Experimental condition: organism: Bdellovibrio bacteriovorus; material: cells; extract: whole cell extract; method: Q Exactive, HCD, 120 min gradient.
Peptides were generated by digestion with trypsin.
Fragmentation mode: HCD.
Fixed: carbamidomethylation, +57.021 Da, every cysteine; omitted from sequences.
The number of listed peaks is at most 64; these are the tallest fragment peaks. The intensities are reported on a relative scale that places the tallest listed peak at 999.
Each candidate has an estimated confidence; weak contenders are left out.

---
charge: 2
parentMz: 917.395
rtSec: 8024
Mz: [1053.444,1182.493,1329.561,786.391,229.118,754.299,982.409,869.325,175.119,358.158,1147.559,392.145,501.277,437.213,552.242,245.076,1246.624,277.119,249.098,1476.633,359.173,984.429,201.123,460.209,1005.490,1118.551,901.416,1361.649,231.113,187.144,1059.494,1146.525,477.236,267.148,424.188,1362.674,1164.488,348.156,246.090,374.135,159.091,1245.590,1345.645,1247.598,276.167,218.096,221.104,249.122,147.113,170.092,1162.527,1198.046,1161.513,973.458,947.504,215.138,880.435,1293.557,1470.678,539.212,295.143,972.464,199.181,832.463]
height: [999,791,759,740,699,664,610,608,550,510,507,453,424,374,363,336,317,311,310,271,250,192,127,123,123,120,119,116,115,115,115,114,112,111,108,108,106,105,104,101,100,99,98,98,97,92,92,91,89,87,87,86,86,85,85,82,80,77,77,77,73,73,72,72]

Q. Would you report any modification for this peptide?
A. No.

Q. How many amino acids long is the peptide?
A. 15 residues.

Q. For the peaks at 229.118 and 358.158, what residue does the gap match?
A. Here the gap is 129.040, a match for glutamate (E) with its residue mass of 129.043.

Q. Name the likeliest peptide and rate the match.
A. IDEFFEALDSDDFDR (confidence 0.99)

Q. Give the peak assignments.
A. 175.119 -> y_1, 437.213 -> y_3, 552.242 -> y_4, 754.299 -> y_6, 869.325 -> y_7, 982.409 -> y_8, 1053.444 -> y_9, 1182.493 -> y_10, 1329.561 -> y_11, 1476.633 -> y_12, 229.118 -> b_2, 358.158 -> b_3, 1164.488 -> y_10-H2O, 201.123 -> a_2, 245.076 -> internal DE, 249.122 -> internal EF-CO, 267.148 -> internal FF-CO, 277.119 -> internal EF, 295.143 -> internal FF, 348.156 -> internal FEA, 374.135 -> internal DEF-H2O, 392.145 -> internal DEF, 424.188 -> internal EFF, 539.212 -> internal DEFF

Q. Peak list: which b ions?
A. b2 and b3.